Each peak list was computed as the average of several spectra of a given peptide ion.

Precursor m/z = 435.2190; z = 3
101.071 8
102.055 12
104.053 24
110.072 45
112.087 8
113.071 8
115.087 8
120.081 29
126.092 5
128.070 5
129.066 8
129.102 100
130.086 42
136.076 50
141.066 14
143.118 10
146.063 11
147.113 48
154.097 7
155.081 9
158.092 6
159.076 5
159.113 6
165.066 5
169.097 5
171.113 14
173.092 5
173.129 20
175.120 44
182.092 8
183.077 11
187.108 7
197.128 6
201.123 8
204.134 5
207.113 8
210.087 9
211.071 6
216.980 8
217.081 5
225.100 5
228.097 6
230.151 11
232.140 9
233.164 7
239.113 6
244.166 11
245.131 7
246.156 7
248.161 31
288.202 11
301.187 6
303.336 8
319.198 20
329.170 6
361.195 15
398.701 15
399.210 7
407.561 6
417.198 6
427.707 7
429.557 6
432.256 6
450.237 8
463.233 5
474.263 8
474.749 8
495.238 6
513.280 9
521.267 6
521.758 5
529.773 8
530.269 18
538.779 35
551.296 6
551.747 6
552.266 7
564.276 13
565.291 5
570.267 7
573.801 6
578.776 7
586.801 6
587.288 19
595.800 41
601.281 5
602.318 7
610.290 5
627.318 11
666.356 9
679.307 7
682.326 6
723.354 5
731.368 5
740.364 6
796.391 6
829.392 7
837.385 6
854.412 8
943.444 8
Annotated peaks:
m/z 101.07: Q immonium
m/z 104.05: M immonium
m/z 112.09: R-17 immonium
m/z 129.10: y1-18
m/z 130.09: y1-17
m/z 147.11: y1
m/z 210.09: b2-18
m/z 211.07: b2-17
m/z 228.10: b2
m/z 230.15: y2-18
m/z 248.16: y2
m/z 301.19: y3-18
m/z 319.20: y3
m/z 399.21: int(NQR)
m/z 427.71: b7^2+
m/z 450.24: y4
m/z 474.75: y8^2+
m/z 513.28: int(QRLD)
m/z 529.77: y9-18^2+
m/z 530.27: y9-17^2+
m/z 538.78: y9^2+
m/z 564.28: y5
m/z 570.27: b10-18^2+
m/z 586.80: y10-18^2+
m/z 587.29: y10-17^2+
m/z 595.80: y10^2+
m/z 679.31: y6
m/z 740.36: b6
m/z 837.39: b7-17
m/z 854.41: b7
Sequence: [Acetyl]-ANQRLDNMATK (confidence 99%)
Molecular formula: C52H90N18O19S
Calculated mass: 1302.6350 Da
Share of listed intensity explained: 44%
Protein match: Major outer membrane lipoprotein Lpp (lpp, P69776)
Protein positions: 65-75
Species: Escherichia coli
Order not shown by the fragments: R4-L5

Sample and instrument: Sample source (organism): Escherichia coli. Fragmentation was carried out by HCD.